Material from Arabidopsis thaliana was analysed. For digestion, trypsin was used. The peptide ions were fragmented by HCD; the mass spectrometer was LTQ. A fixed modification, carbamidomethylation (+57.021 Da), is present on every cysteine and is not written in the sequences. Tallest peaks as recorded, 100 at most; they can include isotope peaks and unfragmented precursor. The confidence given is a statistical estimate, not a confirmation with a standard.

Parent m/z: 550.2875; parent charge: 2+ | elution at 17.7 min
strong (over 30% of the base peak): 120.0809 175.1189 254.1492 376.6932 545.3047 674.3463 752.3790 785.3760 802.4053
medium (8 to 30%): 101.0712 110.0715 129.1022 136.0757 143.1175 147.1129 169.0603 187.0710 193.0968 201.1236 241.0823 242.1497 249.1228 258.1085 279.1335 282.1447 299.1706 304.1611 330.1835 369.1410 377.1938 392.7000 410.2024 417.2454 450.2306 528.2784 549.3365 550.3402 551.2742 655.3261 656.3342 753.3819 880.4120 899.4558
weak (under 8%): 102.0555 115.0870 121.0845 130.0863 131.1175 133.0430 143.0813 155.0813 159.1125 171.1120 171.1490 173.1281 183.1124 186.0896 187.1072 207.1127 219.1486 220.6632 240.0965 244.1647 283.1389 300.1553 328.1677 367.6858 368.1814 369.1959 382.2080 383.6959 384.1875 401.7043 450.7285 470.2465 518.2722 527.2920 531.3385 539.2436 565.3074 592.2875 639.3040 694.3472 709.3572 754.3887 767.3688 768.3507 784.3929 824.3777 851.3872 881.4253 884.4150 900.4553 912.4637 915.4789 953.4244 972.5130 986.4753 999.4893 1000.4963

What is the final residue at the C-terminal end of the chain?
The residue is arginine (R).

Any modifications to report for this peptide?
The answer is no.

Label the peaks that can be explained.
immonium F = 120.0809, y7++ = 376.6932, y7+ = 752.3790, y1+ = 175.1189, immonium Q = 101.0712, y7+ isotope = 753.3819, y7++ isotope = 377.1938, y6+ = 655.3261, y8++ = 450.2306, y6+ isotope = 656.3342, b2+ = 201.1236, y8+ = 899.4558, immonium H = 110.0715, b3-H2O+ = 330.1835, immonium F isotope = 121.0845, y4+ = 470.2465, y8++ isotope = 450.7285, a2+ = 173.1281, b2-H2O+ = 183.1124, internal-PGQ = 283.1389, y9+ = 986.4753, y7-H2O++ = 367.6858, y6++ = 328.1677, y8+ isotope = 900.4553, y7+ 2nd isotope = 754.3887, y7-NH3++ = 368.1814, internal-PGQT = 384.1875, y3+ = 369.1959

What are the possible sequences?
  LSFPGQTGHR 99%
Probable co-eluting peptide: EGIQEQLER, 2+, precursor 551.28. Ions: b2+ = 187.0710, b3+ = 300.1553, y2+ = 304.1611, y3+ = 417.2454, y4+ = 545.3047, y5+ = 674.3463, y6+ = 802.4053, y8+ = 972.5130